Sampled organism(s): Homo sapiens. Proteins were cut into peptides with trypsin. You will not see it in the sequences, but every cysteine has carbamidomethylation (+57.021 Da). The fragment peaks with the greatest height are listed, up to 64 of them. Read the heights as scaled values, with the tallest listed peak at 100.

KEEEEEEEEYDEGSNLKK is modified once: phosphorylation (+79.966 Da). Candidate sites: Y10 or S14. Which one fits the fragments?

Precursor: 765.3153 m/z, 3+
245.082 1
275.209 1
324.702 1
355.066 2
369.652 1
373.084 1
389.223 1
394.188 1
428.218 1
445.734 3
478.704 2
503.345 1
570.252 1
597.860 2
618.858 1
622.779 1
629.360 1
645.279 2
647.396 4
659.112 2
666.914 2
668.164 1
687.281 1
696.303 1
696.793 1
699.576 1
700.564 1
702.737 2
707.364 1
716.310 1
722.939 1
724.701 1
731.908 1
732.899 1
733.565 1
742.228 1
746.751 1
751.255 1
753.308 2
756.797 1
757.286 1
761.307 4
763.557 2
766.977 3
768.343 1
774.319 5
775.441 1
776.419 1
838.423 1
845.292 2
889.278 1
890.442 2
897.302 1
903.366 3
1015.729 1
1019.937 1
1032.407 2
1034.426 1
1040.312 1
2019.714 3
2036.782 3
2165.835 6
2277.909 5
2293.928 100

Y10 is the modified position, so the peptide reads KEEEEEEEEY(ph)DEGSNLKK. Take y8++ at 445.734, b10++ at 702.737 and y8 at 890.442: this evidence fits Y10 and not S14.

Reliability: confident
Assigned peaks: y2 at 275.209 | y8++ at 445.734 | y6-NH3 at 629.360 | b5 at 645.279 | y11-H2O++ at 687.281 | y11++ at 696.303 | b10++ at 702.737 | b11-H2O++ at 751.255 | b6-NH3 at 757.286 | b6 at 774.319 | y7 at 775.441 | y8 at 890.442 | b7 at 903.366 | b8 at 1032.407 | b16 at 2019.714 | y16 at 2036.782 | y17 at 2165.835 | precursor at 2293.928